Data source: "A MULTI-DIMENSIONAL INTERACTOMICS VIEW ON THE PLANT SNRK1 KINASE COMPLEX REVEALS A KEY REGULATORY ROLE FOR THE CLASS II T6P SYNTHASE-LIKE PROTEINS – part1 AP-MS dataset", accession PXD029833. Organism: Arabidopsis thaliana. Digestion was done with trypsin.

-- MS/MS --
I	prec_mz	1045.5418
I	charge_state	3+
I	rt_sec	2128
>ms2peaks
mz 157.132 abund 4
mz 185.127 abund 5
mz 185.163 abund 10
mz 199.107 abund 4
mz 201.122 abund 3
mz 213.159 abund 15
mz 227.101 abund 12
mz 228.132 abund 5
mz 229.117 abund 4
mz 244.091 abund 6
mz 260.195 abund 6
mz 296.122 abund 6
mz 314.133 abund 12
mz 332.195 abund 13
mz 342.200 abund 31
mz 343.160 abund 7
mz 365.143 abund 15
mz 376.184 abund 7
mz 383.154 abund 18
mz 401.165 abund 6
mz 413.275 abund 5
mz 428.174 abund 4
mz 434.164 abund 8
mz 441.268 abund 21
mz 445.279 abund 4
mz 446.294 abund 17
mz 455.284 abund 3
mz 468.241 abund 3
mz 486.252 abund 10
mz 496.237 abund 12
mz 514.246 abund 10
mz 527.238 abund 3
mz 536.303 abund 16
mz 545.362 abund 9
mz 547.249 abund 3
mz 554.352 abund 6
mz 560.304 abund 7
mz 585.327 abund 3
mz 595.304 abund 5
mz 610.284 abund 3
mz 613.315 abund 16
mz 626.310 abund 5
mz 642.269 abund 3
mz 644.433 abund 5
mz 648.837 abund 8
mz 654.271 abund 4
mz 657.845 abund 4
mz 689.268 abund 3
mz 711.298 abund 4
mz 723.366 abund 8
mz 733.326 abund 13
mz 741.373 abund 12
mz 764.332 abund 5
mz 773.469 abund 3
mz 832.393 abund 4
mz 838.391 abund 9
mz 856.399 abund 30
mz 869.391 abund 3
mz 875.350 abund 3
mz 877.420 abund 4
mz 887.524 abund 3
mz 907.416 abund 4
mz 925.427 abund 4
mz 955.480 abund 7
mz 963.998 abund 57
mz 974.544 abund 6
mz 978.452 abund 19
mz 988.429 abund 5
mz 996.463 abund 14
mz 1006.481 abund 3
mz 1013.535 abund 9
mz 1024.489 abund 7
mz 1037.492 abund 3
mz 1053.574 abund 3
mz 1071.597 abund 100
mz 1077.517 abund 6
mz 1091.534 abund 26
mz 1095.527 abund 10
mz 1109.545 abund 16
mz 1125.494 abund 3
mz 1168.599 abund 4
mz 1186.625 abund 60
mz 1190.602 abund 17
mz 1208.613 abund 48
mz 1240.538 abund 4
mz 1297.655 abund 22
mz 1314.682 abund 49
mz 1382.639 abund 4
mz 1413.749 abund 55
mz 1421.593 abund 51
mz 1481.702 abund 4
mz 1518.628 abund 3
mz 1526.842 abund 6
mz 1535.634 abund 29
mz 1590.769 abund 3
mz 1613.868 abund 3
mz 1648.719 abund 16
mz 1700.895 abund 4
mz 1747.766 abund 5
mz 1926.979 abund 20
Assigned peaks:
260.20  y(2)+
446.29  y(4)+
545.36  y(5)+
644.43  y(6)+
773.47  y(7)+
974.54  y(9)+
1071.60  y(10)+
536.30  y(10)++
1186.63  y(11)+
1314.68  y(12)+
657.85  y(12)++
1413.75  y(13)+
1526.84  y(14)+
1613.87  y(15)+
1700.90  y(16)+
1926.98  y(18)+
964.00  y(18)++
1013.54  y(19)++
185.13  b(2)+
332.20  b(3)+
445.28  b(4)+
560.30  b(5)+
723.37  b(6)+
838.39  b(7)+
996.46  b(9)+
1109.55  b(10)+
1208.61  b(11)+
1297.66  y(12)-NH3+
648.84  y(12)-H2O++
955.48  y(18)-NH3++
978.45  b(9)-H2O+
1091.53  b(10)-H2O+
1190.60  b(11)-H2O+
1590.77  b(15)-H2O+
157.13  a(2)+
185.16  internal LV-CO
199.11  internal PE-CO
201.12  internal SI
213.16  internal LV
227.10  internal PE
228.13  internal VQ
229.12  internal LD
244.09  internal QD
296.12  internal PES-H2O
314.13  internal PES
343.16  internal VQD
376.18  internal FLD
401.17  internal PESS
428.17  internal QDPS
514.25  internal PESSI
613.32  internal PESSIV
626.31  internal PSNEVV
Matches: {"AIFLDYDGTLVPESSIVQDPSNEVVSVLK": "99%"}
Formula: C141H224N32O48 | Monoisotopic mass: 3133.6071 Da | Mass error: -1.1 ppm | Intensity explained: 66% | Bonds covered: 22 of 28 | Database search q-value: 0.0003 | Observed mass: 3133.604 Da | Order not fixed by the main ion series: A1-I2, G8-T9, P12-E13, S21-N22, S26-V27, L28-K29